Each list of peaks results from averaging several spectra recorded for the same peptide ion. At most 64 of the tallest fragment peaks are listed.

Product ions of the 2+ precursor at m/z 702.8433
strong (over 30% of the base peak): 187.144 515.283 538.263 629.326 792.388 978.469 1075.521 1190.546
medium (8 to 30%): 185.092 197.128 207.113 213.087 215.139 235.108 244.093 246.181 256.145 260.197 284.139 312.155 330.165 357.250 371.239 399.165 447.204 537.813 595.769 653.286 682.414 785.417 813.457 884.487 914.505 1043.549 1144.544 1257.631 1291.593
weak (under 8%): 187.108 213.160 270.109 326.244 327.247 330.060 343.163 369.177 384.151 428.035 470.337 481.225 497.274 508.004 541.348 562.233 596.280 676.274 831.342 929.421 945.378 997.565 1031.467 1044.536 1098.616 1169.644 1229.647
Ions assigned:
- internal DP-CO, 185.092
- a2, 187.144
- b2-H2O, 197.128
- internal DP, 213.087
- b2, 215.139
- y2, 246.181
- internal PW-CO, 256.145
- internal PGD, 270.109
- internal PW, 284.139
- b3-H2O, 312.155
- b3, 330.165
- internal PGDV, 369.177
- internal NPGD, 384.151
- internal DPW, 399.165
- internal PWY, 447.204
- y8-NH3^2+, 481.225
- y5-H2O, 497.274
- y5, 515.283
- y9^2+, 538.263
- internal DPWY, 562.233
- y6, 629.326
- y7, 792.388
- y8, 978.469
- y9, 1075.521
- y10, 1190.546
- y11, 1291.593
Sequence: ITDPWYNPGDVK (99%)
Chemical formula: C65H93N15O20; Monoisotopic mass: 1403.6721 Da; Cleavages seen: 8 of 11; From protein: Hydrogenase-1 large chain (hyaB, P0ACD8); Protein's organism: Escherichia coli; Order not fixed by the main ion series: P8-D10, V11-K12

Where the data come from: The sample was prepared from Escherichia coli. The spectra were recorded with HCD fragmentation.